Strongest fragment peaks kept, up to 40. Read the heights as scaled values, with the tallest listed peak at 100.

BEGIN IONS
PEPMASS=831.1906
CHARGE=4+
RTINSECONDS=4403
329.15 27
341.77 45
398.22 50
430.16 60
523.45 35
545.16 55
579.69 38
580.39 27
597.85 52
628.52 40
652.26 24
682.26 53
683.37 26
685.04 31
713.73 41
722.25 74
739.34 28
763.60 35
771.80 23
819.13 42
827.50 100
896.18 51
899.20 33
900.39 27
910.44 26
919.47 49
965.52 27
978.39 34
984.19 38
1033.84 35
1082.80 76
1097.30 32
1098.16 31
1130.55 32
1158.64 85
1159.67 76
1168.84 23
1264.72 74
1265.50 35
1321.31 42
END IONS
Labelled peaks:
827.50 → y15²⁺
1158.64 → b9
1082.80 → y19²⁺
1159.67 → b9 isotope
722.25 → y19³⁺
430.16 → y4
545.16 → y5
682.26 → y6
597.85 → y16³⁺
896.18 → y16²⁺
398.22 → y7²⁺
341.77 → y6²⁺
628.52 → b10²⁺
579.69 → b9²⁺
984.19 → b16²⁺
763.60 → y14²⁺
1033.84 → b17²⁺ or y18²⁺
523.45 → b8²⁺
899.20 → b14²⁺
685.04 → b11²⁺
329.15 → y3
910.44 → y8
683.37 → y6 isotope
652.26 → y17³⁺
Candidates, best first:
  LKEREEFLLPIYHQVAVQFADLHDTPGR [50%]
  LKEREEFLIPIYHQVAVQFADLHDTPGR [50%]
The I/L forms fit the peaks equally well.
Neutral mass: 3320.733 Da

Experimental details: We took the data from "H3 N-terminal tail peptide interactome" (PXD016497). The sample analysed here came from Xenopus laevis. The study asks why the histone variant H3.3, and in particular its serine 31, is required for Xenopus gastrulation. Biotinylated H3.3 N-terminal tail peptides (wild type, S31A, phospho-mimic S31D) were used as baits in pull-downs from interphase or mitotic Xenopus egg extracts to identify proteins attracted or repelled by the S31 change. Conditions of this sample: material: egg extract; extract: biotinylated H3.3 N-terminal tail peptide pull-down, streptavidin beads. Protein cleavage by trypsin. Acquired on Orbitrap Fusion with HCD. Fragment masses are of low resolution, good to about 0.5 m/z.